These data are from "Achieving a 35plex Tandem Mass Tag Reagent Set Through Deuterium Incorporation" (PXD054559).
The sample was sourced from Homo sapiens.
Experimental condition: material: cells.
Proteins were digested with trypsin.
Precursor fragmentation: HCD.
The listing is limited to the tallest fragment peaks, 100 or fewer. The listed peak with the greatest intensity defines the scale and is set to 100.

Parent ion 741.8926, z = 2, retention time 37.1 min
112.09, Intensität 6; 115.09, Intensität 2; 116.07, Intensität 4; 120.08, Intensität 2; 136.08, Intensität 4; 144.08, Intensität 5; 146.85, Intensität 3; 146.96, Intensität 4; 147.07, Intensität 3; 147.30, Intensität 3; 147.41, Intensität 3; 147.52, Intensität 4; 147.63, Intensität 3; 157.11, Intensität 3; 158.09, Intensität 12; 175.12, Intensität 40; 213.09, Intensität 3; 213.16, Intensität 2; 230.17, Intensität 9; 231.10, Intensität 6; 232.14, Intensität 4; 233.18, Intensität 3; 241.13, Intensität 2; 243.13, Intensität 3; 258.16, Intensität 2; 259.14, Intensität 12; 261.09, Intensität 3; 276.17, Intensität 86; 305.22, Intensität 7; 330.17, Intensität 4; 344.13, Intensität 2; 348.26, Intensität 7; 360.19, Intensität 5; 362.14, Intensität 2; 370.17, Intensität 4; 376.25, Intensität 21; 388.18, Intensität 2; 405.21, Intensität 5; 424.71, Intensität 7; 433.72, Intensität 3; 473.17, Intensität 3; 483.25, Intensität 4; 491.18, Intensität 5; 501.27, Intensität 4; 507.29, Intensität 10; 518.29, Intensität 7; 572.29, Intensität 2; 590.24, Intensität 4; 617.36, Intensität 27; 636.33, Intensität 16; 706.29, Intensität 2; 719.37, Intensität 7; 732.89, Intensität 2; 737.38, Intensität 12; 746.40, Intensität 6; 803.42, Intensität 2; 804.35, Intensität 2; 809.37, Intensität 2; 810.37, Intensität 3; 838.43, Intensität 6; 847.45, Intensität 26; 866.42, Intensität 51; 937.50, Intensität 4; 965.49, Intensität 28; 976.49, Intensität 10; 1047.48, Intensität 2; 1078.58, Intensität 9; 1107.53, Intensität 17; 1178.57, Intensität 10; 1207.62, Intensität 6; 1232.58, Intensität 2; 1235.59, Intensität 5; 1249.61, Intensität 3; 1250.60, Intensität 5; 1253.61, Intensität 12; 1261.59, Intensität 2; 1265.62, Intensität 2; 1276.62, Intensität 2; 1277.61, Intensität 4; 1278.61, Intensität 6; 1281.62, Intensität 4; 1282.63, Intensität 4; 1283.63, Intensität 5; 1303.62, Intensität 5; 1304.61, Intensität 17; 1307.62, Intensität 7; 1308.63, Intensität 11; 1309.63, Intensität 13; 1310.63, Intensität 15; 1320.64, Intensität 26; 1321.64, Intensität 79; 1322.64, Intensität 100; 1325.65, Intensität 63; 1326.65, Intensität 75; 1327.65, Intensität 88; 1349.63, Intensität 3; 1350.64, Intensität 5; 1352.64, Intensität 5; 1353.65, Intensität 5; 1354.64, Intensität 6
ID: (tmtpro)-AMETEVLETR - 99%
Elemental formula: C56[13C]7H108N14[15N]2O22S
Monoisotopic mass: 1481.7720 Da
Precursor error: -0.9 ppm
Intensity explained: 39%
Backbone bonds with an ion: 9 of 9
From protein: Cleavage stimulation factor subunit 2 tau variant (CSTF2T, Q9H0L4)
Organism: Homo sapiens
Precursor neutral mass: 1481.771 Da
Order not shown by the fragments: none
Assignments: 112.09 imm. R-NH3; 157.11 y1-H2O; 158.09 y1-NH3; 175.12 y1; 258.16 y2-H2O; 259.14 y2-NH3; 276.17 y2; 305.22 tag ion; 330.17 int TEV; 344.13 int MET-H2O; 348.26 a1; 362.14 int MET; 376.25 b1; 388.18 y3-NH3; 405.21 y3; 491.18 int METE; 501.27 y4-NH3; 507.29 b2; 518.29 y4; 617.36 y5; 636.33 b3; 719.37 b4-H2O; 732.89 prec-H2O 2+; 737.38 b4; 746.40 y6; 838.43 a5; 847.45 y7; 866.42 b5; 937.50 a6; 965.49 b6; 976.49 y8; 1078.58 b7; 1107.53 y9; 1207.62 b8